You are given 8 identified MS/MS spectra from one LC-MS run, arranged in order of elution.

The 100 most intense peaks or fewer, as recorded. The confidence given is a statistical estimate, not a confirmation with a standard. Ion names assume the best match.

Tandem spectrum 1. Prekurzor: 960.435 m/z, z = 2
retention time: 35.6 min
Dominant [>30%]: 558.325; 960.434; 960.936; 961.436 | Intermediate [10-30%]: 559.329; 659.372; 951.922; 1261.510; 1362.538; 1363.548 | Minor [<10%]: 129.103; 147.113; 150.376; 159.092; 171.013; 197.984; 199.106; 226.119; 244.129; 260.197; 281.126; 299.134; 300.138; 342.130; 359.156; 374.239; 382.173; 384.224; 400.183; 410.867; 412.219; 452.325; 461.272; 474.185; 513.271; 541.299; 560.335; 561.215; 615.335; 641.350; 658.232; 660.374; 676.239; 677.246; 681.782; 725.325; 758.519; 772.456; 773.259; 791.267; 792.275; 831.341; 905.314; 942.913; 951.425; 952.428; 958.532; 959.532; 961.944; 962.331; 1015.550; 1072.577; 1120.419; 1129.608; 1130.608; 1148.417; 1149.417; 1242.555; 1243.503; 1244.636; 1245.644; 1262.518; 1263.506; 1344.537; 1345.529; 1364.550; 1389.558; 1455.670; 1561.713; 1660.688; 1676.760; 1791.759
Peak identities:
- 147.113: y(1)
- 260.197: y(2)
- 374.239: y(3)
- 461.272: y(4)
- 558.325: y(5)
- 659.372: y(6)
- 772.456: y(7)
- 958.532: y(8)
- 1015.550: y(9)
- 1072.577: y(10)
- 1129.608: y(11)
- 1244.636: y(12)
- 1561.713: y(15)
- 1676.760: y(16)
- 1791.759: y(17)
- 244.129: b(2)
- 359.156: b(3)
- 561.215: b(5)
- 676.239: b(6)
- 791.267: b(7)
- 905.314: b(9)
- 962.331: b(10)
- 1148.417: b(11)
- 1261.510: b(12)
- 1362.538: b(13)
- 681.782: b(13)^2
- 1660.688: b(16)
- 129.103: y(1)-18
- 541.299: y(5)-17
- 226.119: b(2)-18
- 342.130: b(3)-17
- 658.232: b(6)-18
- 773.259: b(7)-18
- 1243.503: b(12)-18
- 1344.537: b(13)-18
- 1120.419: a(11)
- 951.425: precursor-18^2
- 951.922: precursor-17^2
- 960.434: precursor^2
- 199.106: int(TP)
- 281.126: int(PSN-18)
- 299.134: int(PSN)
- 400.183: int(TPSN)
- 412.219: int(PSNI)
- 159.092: imm W
- 300.138: int(PSN)+i
- 559.329: y(5)+i
- 560.335: y(5)+2i
- 660.374: y(6)+i
- 677.246: b(6)+i
- 792.275: b(7)+i
- 952.428: precursor-17^2+i
- 959.532: y(8)+i
- 960.936: precursor^2+i
- 961.436: precursor^2+2i
- 961.944: precursor^2+3i
- 1130.608: y(11)+i
- 1149.417: b(11)+i
- 1245.644: y(12)+i
- 1262.518: b(12)+i
- 1345.529: b(13)-18+i
- 1363.548: b(13)+i
- 1364.550: b(13)+2i
Candidate: KDDSDDDGGGWITPSNIK (high)

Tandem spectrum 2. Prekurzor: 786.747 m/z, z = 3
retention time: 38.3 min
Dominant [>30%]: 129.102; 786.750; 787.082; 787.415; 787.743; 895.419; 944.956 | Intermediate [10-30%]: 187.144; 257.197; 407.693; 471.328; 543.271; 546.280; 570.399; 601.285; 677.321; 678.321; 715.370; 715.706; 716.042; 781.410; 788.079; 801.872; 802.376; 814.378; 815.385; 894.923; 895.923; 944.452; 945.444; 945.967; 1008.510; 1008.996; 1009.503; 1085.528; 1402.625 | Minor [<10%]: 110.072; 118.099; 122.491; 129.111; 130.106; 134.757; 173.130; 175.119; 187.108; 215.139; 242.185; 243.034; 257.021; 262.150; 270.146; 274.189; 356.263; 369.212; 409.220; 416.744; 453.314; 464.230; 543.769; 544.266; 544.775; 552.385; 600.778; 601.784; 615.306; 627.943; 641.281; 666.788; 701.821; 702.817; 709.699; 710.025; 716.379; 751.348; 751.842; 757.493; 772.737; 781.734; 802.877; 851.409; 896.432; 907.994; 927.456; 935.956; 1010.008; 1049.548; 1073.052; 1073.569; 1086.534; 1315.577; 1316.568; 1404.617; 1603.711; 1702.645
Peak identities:
- 175.119: y(1)
- 262.150: y(2)
- 409.220: y(3)
- 546.280: y(4)
- 677.321: y(5)
- 814.378: y(6)
- 407.693: y(6)^2
- 927.456: y(7)
- 464.230: y(7)^2
- 1085.528: y(9)
- 543.271: y(9)^2
- 600.778: y(10)^2
- 1315.577: y(11)
- 1402.625: y(12)
- 701.821: y(12)^2
- 751.348: y(13)^2
- 801.872: y(14)^2
- 851.409: y(15)^2
- 894.923: y(16)^2
- 944.452: y(17)^2
- 1008.510: y(18)^2
- 715.370: y(19)^3
- 215.139: b(2)
- 471.328: b(4)
- 570.399: b(5)
- 935.956: y(17)-17^2
- 453.314: b(4)-18
- 552.385: b(5)-18
- 187.144: a(2)
- 786.750: precursor^3
- 187.108: int(VS)
- 242.185: int(LK)
- 257.197: int(KK)
- 110.072: imm H
- 543.769: y(9)^2+i
- 544.266: y(9)^2+2i
- 678.321: y(5)+i
- 715.706: y(19)^3+i
- 716.042: y(19)^3+2i
- 716.379: y(19)^3+3i
- 787.082: precursor^3+i
- 787.415: precursor^3+2i
- 787.743: precursor^3+3i
- 802.376: y(14)^2+i
- 802.877: y(14)^2+2i
- 815.385: y(6)+i
- 895.419: y(16)^2+i
- 895.923: y(16)^2+2i
- 896.432: y(16)^2+3i
- 944.956: y(17)^2+i
- 1086.534: y(9)+i
Candidate: TLKKVSVTVSDDGTLHMHFSR (high)

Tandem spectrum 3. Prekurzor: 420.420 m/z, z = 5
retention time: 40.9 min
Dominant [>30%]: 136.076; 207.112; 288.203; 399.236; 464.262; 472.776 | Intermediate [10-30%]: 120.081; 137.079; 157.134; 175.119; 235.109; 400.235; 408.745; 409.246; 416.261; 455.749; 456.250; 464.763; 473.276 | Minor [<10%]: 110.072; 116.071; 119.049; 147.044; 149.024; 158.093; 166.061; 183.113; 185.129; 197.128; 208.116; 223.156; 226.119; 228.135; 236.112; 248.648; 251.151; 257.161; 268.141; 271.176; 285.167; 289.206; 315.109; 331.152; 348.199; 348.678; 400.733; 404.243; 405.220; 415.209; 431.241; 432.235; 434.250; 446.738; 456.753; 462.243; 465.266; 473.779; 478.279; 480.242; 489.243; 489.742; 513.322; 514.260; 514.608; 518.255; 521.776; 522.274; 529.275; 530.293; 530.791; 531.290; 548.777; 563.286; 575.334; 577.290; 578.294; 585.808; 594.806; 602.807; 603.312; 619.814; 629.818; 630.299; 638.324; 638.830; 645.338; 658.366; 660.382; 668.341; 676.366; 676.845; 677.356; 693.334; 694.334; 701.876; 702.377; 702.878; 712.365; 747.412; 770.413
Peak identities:
- 175.119: y(1)
- 288.203: y(2)
- 416.261: y(3)
- 513.322: y(4)
- 257.161: y(4)^2
- 660.382: y(5)
- 408.745: y(6)^2
- 472.776: y(7)^2
- 530.293: y(8)^2
- 594.806: y(9)^2
- 645.338: y(10)^2
- 701.876: y(11)^2
- 770.413: y(12)^2
- 235.109: b(2)
- 462.243: b(4)
- 348.678: b(6)^2
- 405.220: b(7)^2
- 455.749: b(8)^2
- 480.242: b(12)^3
- 158.093: y(1)-17
- 271.176: y(2)-17
- 399.236: y(3)-17
- 248.648: y(4)-17^2
- 464.262: y(7)-17^2
- 521.776: y(8)-17^2
- 585.808: y(9)-18^2
- 446.738: b(8)-18^2
- 207.112: a(2)
- 157.134: int(AI-28)
- 185.129: int(AI)
- 223.156: int(HL-28)
- 226.119: int(PQ)
- 228.135: int(IN)
- 251.151: int(HL)
- 285.167: int(QR)
- 432.235: int(QRF)
- 578.294: int(PHLTE)
- 110.072: imm H
- 120.081: imm F
- 136.076: imm Y
- 137.079: imm Y+i
- 208.116: a(2)+i
- 236.112: b(2)+i
- 289.206: y(2)+i
- 400.235: y(3)-17+i
- 409.246: y(6)^2+i
- 456.250: b(8)^2+i
- 456.753: b(8)^2+2i
- 464.763: y(7)-17^2+i
- 465.266: y(7)-17^2+2i
- 473.276: y(7)^2+i
- 473.779: y(7)^2+2i
- 522.274: y(8)-17^2+i
- 530.791: y(8)^2+i
- 531.290: y(8)^2+2i
- 702.377: y(11)^2+i
- 702.878: y(11)^2+2i
Candidate: YAINPHLTEDQRFPQLR (fairly high)

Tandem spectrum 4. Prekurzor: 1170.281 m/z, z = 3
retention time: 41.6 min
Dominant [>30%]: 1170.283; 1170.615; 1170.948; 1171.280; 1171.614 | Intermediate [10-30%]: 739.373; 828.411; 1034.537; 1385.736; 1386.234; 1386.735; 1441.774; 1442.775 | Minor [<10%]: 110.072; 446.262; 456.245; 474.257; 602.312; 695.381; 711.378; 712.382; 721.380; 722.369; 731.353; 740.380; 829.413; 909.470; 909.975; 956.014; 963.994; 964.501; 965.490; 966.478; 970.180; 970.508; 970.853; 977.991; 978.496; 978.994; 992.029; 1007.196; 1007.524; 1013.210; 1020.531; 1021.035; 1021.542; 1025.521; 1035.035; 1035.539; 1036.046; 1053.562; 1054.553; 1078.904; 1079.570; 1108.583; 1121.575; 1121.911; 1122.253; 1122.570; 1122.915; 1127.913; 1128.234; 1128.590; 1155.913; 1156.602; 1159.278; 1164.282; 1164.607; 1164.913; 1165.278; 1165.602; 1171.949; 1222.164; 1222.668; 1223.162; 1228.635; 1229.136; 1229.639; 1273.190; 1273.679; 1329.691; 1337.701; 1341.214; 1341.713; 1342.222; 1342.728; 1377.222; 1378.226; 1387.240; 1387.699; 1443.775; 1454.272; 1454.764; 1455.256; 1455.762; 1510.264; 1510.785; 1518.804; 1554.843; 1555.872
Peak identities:
- 731.353: y(6)
- 828.411: y(7)
- 1053.562: y(9)
- 1441.774: y(12)
- 721.380: y(12)^2
- 1554.843: y(13)
- 992.029: y(17)^2
- 1222.164: y(21)^2
- 1385.736: y(24)^2
- 1454.272: y(25)^2
- 474.257: b(5)
- 602.312: b(6)
- 739.373: b(7)
- 909.470: b(17)^2
- 977.991: b(18)^2
- 1034.537: b(19)^2
- 1164.607: b(21)^2
- 1228.635: b(22)^2
- 1341.214: b(24)^2
- 1108.583: y(19)-17^2
- 1377.222: y(24)-17^2
- 456.245: b(5)-18
- 1025.521: b(19)-18^2
- 446.262: a(5)
- 711.378: a(7)
- 1164.282: precursor-18^3
- 1170.283: precursor^3
- 110.072: imm H
- 712.382: a(7)+i
- 740.380: b(7)+i
- 829.413: y(7)+i
- 909.975: b(17)^2+i
- 978.496: b(18)^2+i
- 978.994: b(18)^2+2i
- 1035.035: b(19)^2+i
- 1035.539: b(19)^2+2i
- 1036.046: b(19)^2+3i
- 1170.615: precursor^3+i
- 1170.948: precursor^3+2i
- 1171.280: precursor^3+3i
- 1222.668: y(21)^2+i
- 1223.162: y(21)^2+2i
- 1229.136: b(22)^2+i
- 1229.639: b(22)^2+2i
- 1341.713: b(24)^2+i
- 1342.222: b(24)^2+2i
- 1342.728: b(24)^2+3i
- 1386.234: y(24)^2+i
- 1386.735: y(24)^2+2i
- 1387.240: y(24)^2+3i
- 1442.775: y(12)+i
- 1443.775: y(12)+2i
- 1454.764: y(25)^2+i
- 1455.256: y(25)^2+2i
- 1455.762: y(25)^2+3i
Candidate: VSSSIQHPETPLHISGFHLPYKPKPPQETEK (high)

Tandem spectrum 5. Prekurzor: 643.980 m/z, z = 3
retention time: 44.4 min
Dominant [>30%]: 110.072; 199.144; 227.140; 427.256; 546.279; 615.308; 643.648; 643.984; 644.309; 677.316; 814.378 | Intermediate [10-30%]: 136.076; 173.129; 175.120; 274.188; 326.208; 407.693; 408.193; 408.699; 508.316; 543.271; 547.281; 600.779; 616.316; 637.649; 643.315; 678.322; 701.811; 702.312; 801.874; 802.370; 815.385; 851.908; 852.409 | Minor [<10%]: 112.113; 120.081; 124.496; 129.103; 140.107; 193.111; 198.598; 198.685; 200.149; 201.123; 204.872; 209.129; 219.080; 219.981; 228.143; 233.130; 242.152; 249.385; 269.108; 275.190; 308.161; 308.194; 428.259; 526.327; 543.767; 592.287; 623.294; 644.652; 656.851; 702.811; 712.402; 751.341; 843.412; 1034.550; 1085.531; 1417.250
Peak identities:
- 175.120: y(1)
- 546.279: y(4)
- 677.316: y(5)
- 814.378: y(6)
- 407.693: y(6)^2
- 1085.531: y(9)
- 543.271: y(9)^2
- 600.779: y(10)^2
- 701.811: y(12)^2
- 751.341: y(13)^2
- 801.874: y(14)^2
- 201.123: a(2)
- 110.072: imm H
- 120.081: imm F
- 408.193: y(6)^2+i
- 547.281: y(4)+i
- 678.322: y(5)+i
- 815.385: y(6)+i
Candidate: (+42.01)-VSVTVSDDGTLHMHFSR (fairly high)

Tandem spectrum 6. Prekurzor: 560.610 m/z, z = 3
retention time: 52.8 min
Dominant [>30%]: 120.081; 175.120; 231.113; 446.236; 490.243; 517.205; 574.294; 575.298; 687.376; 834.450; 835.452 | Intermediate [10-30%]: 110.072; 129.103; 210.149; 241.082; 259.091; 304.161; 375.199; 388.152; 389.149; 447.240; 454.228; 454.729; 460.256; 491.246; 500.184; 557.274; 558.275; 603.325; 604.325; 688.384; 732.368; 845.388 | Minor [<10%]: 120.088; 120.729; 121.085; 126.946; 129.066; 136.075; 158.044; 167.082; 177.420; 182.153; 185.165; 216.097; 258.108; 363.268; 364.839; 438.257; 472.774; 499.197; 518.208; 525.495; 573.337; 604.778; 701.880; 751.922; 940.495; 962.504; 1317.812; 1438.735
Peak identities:
- 175.120: y(1)
- 304.161: y(2)
- 375.199: y(3)
- 446.236: y(4)
- 574.294: y(5)
- 687.376: y(6)
- 834.450: y(7)
- 962.504: y(8)
- 389.149: b(3)
- 517.205: b(4)
- 845.388: b(7)
- 557.274: y(5)-17
- 499.197: b(4)-18
- 500.184: b(4)-17
- 216.097: int(SQ)
- 258.108: int(EQ)
- 460.256: int(FLQA)
- 120.081: imm F
- 121.085: imm F+i
- 447.240: y(4)+i
- 518.208: b(4)+i
- 558.275: y(5)-17+i
- 575.298: y(5)+i
- 688.384: y(6)+i
- 835.452: y(7)+i
Candidate: QMEQISQFLQAAER isolated at M+1 (fairly high)

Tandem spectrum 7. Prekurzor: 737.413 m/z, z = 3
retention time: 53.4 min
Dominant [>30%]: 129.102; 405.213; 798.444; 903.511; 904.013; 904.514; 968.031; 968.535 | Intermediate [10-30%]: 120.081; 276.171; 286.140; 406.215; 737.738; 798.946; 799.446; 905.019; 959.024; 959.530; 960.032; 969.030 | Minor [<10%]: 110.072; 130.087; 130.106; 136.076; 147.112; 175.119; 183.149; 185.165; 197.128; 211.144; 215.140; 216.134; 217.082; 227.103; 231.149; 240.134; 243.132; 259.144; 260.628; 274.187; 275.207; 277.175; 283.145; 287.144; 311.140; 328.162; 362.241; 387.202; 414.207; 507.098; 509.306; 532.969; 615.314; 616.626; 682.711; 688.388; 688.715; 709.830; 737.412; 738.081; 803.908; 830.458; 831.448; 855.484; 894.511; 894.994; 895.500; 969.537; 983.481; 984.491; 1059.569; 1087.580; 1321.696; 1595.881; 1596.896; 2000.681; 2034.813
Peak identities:
- 147.112: y(1)
- 275.207: y(2)
- 362.241: y(3)
- 509.306: y(4)
- 1595.881: y(13)
- 798.444: y(13)^2
- 903.511: y(15)^2
- 968.031: y(16)^2
- 688.388: y(17)^3
- 276.171: b(2)
- 405.213: b(3)
- 129.102: y(1)-18
- 130.087: y(1)-17
- 894.511: y(15)-18^2
- 894.994: y(15)-17^2
- 959.024: y(16)-18^2
- 259.144: b(2)-17
- 387.202: b(3)-18
- 737.412: precursor^3
- 183.149: int(PL-28)
- 211.144: int(PL)
- 216.134: int(SK)
- 227.103: int(EP)
- 120.081: imm F
- 136.076: imm Y
- 130.106: y(1)-18+i
- 277.175: b(2)+i
- 406.215: b(3)+i
- 798.946: y(13)^2+i
- 799.446: y(13)^2+2i
- 895.500: y(15)-17^2+i
- 904.013: y(15)^2+i
- 904.514: y(15)^2+2i
- 905.019: y(15)^2+3i
- 959.530: y(16)-18^2+i
- 960.032: y(16)-18^2+2i
- 968.535: y(16)^2+i
- 969.030: y(16)^2+2i
- 969.537: y(16)^2+3i
- 1596.896: y(13)+i
Candidate: FKEPLPEYVRLVTEFSKK (fairly high)

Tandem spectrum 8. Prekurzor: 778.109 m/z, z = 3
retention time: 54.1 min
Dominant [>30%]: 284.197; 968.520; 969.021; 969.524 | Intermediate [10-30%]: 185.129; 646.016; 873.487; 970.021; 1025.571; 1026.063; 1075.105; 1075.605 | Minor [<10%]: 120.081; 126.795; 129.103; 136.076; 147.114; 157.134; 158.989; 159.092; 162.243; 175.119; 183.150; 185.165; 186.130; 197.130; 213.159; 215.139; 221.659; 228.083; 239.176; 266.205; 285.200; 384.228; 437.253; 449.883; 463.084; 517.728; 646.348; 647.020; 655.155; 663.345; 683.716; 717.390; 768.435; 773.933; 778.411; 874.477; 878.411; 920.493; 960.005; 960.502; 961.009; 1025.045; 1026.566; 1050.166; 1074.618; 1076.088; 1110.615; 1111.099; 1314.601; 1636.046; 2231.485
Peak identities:
- 175.119: y(1)
- 437.253: y(3)
- 663.345: y(5)
- 873.487: y(7)
- 717.390: y(11)^2
- 773.933: y(12)^2
- 968.520: y(15)^2
- 1025.045: y(16)^2
- 1074.618: y(17)^2
- 185.129: b(2)
- 284.197: b(3)
- 960.005: y(15)-17^2
- 768.435: b(7)-18
- 157.134: a(2)
- 185.165: int(VL-28)
- 213.159: int(VL)
- 120.081: imm F
- 136.076: imm Y
- 186.130: b(2)+i
- 285.200: b(3)+i
- 960.502: y(15)-17^2+i
- 961.009: y(15)-17^2+2i
- 969.021: y(15)^2+i
- 969.524: y(15)^2+2i
- 970.021: y(15)^2+3i
Candidate: LAVLPYELRFKEPLPEYVR (high)

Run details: Derived from Homo sapiens. Digest: trypsin. The fragmentation method was HCD.